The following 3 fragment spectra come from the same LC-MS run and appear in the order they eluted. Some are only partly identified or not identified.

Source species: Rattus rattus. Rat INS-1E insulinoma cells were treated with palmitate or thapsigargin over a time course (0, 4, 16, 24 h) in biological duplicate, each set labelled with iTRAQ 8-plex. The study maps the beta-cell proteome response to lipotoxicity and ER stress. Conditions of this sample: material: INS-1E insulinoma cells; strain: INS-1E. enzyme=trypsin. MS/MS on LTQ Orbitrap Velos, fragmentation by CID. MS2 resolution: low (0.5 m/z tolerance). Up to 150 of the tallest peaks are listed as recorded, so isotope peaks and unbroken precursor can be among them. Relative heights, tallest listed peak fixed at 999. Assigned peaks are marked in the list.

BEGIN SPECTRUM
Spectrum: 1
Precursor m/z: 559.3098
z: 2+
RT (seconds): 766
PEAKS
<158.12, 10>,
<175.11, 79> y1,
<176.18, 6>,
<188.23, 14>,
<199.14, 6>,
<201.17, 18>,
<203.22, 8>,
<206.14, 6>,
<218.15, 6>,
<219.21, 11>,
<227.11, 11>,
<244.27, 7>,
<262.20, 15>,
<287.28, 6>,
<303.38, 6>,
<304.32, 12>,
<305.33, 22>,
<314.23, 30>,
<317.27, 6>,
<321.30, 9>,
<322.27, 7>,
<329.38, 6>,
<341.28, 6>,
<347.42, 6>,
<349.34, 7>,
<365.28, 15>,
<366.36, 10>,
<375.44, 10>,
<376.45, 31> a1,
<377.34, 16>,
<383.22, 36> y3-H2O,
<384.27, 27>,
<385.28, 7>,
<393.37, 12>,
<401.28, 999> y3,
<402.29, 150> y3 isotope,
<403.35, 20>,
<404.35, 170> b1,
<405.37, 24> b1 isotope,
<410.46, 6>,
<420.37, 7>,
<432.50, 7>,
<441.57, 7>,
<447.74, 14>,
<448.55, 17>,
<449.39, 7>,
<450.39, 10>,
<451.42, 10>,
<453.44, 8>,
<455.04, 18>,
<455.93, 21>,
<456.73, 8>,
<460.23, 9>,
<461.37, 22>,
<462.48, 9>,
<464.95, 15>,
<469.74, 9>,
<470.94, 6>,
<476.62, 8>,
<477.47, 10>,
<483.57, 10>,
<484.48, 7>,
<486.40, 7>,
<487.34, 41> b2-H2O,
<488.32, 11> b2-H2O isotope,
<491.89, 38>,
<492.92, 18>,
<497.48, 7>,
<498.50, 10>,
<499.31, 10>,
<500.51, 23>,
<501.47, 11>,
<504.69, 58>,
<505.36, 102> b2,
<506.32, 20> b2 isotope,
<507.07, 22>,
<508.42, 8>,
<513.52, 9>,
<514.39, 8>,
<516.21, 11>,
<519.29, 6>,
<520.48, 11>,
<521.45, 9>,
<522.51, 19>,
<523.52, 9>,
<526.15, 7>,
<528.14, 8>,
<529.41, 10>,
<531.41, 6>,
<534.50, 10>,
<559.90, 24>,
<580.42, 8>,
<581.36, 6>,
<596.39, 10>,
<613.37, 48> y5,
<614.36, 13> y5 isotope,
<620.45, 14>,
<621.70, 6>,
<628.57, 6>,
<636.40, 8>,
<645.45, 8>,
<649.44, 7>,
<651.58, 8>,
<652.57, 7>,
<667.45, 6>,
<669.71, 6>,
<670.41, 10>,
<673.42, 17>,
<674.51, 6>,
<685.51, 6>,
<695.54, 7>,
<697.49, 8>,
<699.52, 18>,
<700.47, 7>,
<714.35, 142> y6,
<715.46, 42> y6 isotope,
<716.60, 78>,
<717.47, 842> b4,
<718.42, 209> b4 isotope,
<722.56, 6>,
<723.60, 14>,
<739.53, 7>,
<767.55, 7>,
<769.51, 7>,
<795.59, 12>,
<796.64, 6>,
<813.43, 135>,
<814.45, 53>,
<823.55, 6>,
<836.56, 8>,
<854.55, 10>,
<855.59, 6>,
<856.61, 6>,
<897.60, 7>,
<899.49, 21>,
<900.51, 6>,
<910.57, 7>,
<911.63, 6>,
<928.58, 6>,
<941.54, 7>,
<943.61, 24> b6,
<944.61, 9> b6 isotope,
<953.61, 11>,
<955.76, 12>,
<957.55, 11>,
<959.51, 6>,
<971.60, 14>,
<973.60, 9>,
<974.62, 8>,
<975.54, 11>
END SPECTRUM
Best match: [+304.2054]-VTPDPER, probability 95%
PTMs: an iTRAQ 8-plex tag on the N-terminus | Cleavages seen: 4 of 6 | Observed mass: 1116.605 Da

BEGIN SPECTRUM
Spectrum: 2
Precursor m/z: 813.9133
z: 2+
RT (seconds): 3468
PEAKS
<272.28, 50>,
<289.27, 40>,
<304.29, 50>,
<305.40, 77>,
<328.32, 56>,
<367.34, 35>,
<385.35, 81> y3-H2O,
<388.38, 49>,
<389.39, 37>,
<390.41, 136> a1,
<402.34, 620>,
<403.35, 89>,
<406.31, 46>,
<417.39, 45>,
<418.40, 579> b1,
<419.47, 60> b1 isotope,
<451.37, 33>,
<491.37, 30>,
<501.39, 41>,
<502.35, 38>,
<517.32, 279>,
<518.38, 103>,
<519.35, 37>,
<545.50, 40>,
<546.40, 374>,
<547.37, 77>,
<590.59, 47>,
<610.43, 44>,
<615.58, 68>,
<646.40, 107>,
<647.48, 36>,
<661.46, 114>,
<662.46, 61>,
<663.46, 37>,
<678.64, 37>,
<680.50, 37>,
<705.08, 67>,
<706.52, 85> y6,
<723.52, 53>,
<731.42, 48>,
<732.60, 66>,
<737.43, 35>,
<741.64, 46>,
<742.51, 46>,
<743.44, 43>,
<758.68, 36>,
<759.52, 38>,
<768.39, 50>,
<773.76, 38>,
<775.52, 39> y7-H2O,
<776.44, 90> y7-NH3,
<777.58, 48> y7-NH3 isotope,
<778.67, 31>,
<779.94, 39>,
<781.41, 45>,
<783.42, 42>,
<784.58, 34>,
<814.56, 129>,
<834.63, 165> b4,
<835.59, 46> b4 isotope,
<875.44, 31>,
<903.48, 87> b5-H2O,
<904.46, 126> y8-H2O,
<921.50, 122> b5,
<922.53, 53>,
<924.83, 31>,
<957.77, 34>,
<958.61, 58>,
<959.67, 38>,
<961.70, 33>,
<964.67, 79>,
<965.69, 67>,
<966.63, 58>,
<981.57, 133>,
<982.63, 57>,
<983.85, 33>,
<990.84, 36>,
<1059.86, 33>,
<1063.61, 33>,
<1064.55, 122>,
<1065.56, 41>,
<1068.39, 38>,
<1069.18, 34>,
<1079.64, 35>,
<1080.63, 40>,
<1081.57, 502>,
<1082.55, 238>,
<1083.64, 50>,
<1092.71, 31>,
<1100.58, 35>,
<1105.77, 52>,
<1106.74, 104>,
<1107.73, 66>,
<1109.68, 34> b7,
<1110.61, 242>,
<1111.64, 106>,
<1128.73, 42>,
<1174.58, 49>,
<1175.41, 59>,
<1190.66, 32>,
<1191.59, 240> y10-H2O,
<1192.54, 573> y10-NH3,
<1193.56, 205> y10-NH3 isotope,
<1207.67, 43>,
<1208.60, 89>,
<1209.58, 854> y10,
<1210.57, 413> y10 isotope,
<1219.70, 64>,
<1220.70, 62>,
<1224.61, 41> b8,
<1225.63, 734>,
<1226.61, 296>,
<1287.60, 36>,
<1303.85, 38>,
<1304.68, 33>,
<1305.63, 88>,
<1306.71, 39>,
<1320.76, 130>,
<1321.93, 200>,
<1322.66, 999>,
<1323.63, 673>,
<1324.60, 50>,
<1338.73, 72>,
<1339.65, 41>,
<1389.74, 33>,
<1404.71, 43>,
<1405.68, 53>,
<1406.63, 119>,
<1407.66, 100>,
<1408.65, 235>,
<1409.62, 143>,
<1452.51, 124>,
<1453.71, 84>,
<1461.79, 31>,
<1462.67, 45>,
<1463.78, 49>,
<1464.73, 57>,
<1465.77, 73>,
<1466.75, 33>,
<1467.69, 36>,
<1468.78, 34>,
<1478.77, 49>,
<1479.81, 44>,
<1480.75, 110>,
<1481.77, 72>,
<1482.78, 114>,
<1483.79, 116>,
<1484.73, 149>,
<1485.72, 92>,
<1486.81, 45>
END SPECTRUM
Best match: [+304.2054]-IWTESSTDDLR, probability 65%
Observed mass: 1625.812 Da

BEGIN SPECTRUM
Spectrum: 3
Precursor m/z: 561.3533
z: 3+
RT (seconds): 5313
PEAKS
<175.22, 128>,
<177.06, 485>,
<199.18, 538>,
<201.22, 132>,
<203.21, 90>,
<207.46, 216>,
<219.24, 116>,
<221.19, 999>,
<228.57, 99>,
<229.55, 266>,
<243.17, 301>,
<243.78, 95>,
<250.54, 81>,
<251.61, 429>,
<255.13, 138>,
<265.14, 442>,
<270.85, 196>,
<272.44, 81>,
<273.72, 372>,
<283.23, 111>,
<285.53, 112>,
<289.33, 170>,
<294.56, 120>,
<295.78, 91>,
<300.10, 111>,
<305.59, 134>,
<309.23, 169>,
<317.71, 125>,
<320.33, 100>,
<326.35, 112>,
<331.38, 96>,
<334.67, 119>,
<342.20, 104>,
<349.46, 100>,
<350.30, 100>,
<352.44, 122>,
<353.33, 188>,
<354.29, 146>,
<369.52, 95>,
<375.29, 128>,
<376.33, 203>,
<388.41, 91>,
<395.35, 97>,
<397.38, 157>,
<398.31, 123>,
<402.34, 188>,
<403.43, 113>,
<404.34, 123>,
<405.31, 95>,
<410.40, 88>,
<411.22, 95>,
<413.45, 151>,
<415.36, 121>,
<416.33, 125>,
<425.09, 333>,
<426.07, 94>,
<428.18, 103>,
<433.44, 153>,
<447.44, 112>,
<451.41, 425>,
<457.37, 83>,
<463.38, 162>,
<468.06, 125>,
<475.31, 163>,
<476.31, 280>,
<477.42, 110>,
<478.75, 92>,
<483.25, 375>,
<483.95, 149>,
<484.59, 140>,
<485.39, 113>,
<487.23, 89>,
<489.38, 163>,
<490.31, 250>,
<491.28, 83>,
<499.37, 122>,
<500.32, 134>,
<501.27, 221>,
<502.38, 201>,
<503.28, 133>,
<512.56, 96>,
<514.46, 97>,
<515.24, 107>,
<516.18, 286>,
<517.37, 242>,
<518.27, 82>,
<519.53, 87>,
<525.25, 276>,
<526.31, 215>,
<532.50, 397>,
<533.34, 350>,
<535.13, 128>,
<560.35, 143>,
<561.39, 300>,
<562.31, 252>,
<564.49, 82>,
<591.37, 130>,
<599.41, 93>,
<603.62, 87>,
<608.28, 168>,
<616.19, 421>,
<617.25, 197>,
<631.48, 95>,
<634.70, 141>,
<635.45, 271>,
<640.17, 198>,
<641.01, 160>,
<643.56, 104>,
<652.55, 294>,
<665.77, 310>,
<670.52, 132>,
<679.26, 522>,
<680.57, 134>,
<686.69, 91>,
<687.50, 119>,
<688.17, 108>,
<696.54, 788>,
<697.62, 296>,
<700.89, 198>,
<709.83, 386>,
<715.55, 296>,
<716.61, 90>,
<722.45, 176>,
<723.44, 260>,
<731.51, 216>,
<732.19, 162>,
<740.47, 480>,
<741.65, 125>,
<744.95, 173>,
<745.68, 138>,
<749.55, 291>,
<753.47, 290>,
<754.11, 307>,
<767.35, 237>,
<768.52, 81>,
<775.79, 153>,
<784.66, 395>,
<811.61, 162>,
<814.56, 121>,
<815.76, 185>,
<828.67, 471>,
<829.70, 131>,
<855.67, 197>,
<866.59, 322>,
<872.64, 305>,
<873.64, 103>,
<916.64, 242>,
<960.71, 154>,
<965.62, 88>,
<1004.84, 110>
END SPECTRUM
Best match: unidentified
Observed mass: 1681.038 Da